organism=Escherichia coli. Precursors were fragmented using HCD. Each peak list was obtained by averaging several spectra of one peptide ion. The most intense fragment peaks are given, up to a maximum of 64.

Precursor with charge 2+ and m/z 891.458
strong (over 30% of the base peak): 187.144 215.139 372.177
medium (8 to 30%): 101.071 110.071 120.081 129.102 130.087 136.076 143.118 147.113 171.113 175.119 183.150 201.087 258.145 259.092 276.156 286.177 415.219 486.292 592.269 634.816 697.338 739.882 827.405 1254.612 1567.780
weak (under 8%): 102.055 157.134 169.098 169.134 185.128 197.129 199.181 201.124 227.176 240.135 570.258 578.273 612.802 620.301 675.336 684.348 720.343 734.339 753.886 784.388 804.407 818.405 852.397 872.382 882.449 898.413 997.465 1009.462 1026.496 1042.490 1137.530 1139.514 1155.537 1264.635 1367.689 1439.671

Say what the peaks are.
a2 187.144
b2 215.139
y1 147.113
y2-H2O 258.145
imm F 120.081
y1-H2O 129.102
y2 276.156
b3 286.177
b4 415.219
y13 1567.780
y4 486.292
y1-NH3 130.087
AE internal 201.087
imm Q 101.071
y10 1254.612
y9 1155.537
b2-H2O 197.129
y11 1367.689
imm E 102.055
y9++ 578.273
y11++ 684.348
y9-H2O 1137.530
IA internal 185.128
IA-CO internal 157.134
precursor-H2O++ 882.449
y13++ 784.388

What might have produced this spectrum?
TIAELVEQFNLPIEK and a potassium ion in place of a proton (+37.956 Da), position not fixed by the fragments 99%